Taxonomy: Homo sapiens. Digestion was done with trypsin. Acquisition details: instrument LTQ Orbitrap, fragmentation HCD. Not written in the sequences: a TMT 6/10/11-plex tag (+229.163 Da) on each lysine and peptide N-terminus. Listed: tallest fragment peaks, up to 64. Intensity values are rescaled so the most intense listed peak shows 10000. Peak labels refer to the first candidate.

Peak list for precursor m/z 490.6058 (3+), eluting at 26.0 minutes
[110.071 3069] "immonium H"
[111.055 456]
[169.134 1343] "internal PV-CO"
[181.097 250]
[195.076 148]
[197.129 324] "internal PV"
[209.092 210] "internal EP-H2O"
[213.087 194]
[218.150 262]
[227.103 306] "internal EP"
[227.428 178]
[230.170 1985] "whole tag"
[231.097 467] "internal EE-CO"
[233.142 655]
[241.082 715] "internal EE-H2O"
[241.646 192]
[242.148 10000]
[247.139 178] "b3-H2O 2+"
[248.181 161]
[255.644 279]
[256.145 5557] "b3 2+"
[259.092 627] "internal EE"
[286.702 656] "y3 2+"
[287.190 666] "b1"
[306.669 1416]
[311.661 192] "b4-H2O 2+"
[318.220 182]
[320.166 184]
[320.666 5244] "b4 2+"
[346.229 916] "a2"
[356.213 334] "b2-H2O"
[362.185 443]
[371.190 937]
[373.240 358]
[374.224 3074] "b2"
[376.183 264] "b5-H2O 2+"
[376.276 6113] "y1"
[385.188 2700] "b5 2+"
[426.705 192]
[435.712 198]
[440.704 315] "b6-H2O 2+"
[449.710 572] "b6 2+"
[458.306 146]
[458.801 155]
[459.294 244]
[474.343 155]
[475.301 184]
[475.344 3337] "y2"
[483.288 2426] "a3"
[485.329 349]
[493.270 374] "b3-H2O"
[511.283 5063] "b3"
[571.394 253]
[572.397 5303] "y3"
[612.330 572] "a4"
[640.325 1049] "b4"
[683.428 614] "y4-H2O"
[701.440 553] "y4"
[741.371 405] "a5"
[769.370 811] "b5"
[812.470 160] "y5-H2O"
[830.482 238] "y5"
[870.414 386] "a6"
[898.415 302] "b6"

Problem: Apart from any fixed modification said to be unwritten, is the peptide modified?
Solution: No modification to report.

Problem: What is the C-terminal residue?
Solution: Lysine [K].

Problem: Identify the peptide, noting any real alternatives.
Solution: GSHEEEPVK - 99%

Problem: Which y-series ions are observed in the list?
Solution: y1, y2, y3, y4 and y5.

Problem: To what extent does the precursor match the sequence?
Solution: We calculate m/z 490.6049, so the error is +1.9 ppm.

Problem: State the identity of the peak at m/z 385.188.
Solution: It is b5 2+ at m/z 385.188: the first 5 residues (GSHEE), charge 2+.